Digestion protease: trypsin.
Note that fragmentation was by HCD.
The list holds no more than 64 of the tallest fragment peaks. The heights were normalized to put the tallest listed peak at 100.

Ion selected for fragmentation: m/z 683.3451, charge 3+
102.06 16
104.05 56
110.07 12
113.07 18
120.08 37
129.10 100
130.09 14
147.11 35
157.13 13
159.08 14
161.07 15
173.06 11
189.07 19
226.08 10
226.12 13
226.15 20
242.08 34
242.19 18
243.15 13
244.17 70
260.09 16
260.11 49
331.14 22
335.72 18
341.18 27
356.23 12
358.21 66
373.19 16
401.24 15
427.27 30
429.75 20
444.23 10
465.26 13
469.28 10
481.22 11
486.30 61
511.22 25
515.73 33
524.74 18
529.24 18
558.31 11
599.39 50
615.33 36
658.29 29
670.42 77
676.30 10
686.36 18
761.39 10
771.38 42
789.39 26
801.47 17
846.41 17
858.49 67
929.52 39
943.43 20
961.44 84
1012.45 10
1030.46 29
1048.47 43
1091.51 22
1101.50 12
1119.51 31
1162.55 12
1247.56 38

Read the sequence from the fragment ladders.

The precursor's neutral mass is 2047.013 Da, given m/z 683.3451 and charge 3+.

From the C-terminus, the y series, with water plus one proton (19.018) as its origin:
y1 147.11: +128.09 = K
y2 244.17: +97.06 = P
y3 358.21: +114.04 = N
y4 486.30: +128.09 = K
y5 599.39: +113.09 = L/I
y6 670.42: +71.03 = A
y7 801.47: +131.05 = M
y8 858.49: +57.02 = G
y9 929.52: +71.03 = A
Difference between MH+ and the last y ion: 1118.50 = an open gap

b-ion series, N-terminus onward, starting at 1.007 (a proton):
b 529.24: +528.23 = an open gap
b 676.30: +147.06 = F
b 789.39: +113.09 = L/I
b 846.41: +57.02 = G
b 961.44: +115.03 = D
b 1048.47: +87.03 = S
b 1119.51: +71.04 = A
b 1247.56: +128.05 = a gap that could be Q, or A + G

Together the steps give [528.23 Da]FLGDSAAGMALKNPK, with each open stretch written as its mass. Leu and Ile weigh the same, so both are written L.

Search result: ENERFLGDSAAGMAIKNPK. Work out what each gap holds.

The gap of 528.23 is ENER, calculated 528.229.
The whole peptide comes to 2047.016 Da, against 2047.013 measured.

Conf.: 0.99
Annotation: 147.11 (y1) | 244.17 (y2) | 358.21 (y3) | 486.30 (y4) | 599.39 (y5) | 670.42 (y6) | 335.72 (y6 2+) | 801.47 (y7) | 401.24 (y7 2+) | 858.49 (y8) | 429.75 (y8 2+) | 929.52 (y9) | 465.26 (y9 2+) | 529.24 (b4) | 676.30 (b5) | 789.39 (b6) | 846.41 (b7) | 961.44 (b8) | 481.22 (b8 2+) | 1048.47 (b9) | 524.74 (b9 2+) | 1119.51 (b10) | 1247.56 (b12) | 129.10 (y1-H2O) | 130.09 (y1-NH3) | 226.15 (y2-H2O) | 341.18 (y3-NH3) | 469.28 (y4-NH3) | 226.08 (b2-H2O) | 511.22 (b4-H2O) | 658.29 (b5-H2O) | 771.38 (b6-H2O) | 943.43 (b8-H2O) | 1030.46 (b9-H2O) | 515.73 (b9-H2O 2+) | 1101.50 (b10-H2O) | 102.06 (a1) | 761.39 (a6) | 1091.51 (a10) | 159.08 (int. SA) | 161.07 (int. GM-CO) | 173.06 (int. GD) | 189.07 (int. GM) | 242.08 (int. GDS-H2O) | 242.19 (int. IK) | 243.15 (int. KN) | 260.09 (int. GDS) | 260.11 (int. AGM) | 331.14 (int. AAGM) | 356.23 (int. IKN) | 373.19 (int. GMAI) | 427.27 (int. AIKN) | 104.05 (Imm-M) | 120.08 (Imm-F)